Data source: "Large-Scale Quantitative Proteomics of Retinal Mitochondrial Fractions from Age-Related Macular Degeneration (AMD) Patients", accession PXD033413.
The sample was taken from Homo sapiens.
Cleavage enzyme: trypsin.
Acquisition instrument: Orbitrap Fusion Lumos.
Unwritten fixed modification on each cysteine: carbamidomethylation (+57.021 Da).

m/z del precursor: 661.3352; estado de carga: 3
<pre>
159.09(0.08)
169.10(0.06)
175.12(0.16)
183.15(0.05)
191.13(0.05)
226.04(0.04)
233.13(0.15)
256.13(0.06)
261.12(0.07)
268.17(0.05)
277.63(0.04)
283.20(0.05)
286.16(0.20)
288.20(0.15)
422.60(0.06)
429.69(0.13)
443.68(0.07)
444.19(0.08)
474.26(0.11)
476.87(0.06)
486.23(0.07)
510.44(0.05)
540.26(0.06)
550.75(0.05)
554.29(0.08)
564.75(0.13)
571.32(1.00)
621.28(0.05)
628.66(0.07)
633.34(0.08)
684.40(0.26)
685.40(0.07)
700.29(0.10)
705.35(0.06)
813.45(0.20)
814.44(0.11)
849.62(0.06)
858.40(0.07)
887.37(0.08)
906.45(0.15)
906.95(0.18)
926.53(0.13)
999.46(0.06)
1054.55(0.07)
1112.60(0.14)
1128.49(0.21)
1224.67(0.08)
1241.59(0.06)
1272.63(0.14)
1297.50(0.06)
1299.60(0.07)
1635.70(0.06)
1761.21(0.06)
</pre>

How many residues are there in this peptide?
17 amino acid residues.

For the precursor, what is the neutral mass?
Take the m/z, subtract 1.00728, multiply what remains by 3, and you get 1980.984 Da.

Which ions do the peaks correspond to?
y1 (175.12) | y2 (288.20) | y4 (474.26) | y5 (571.32) | y5^2+ (286.16) | y6 (684.40) | y7 (813.45) | y8 (926.53) | y9 (1112.60) | y10 (1272.63) | y11^2+ (705.35) | y15^2+ (906.45) | b3 (268.17) | y5-NH3 (554.29) | int(PA) (169.10) | int(PAS) (256.13) | int(PASFH) (540.26) | int(PASFHC) (700.29) | W immonium (159.09) | y15^2+ isotope (906.95)

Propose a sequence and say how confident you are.
1. GLPASFHCWLELPGELR 0.99

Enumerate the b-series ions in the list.
b3.

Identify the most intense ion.
Peak m/z 571.32 -> y5: the last 5 residues (PGELR), charge 1+.

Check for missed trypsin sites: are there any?
There are none.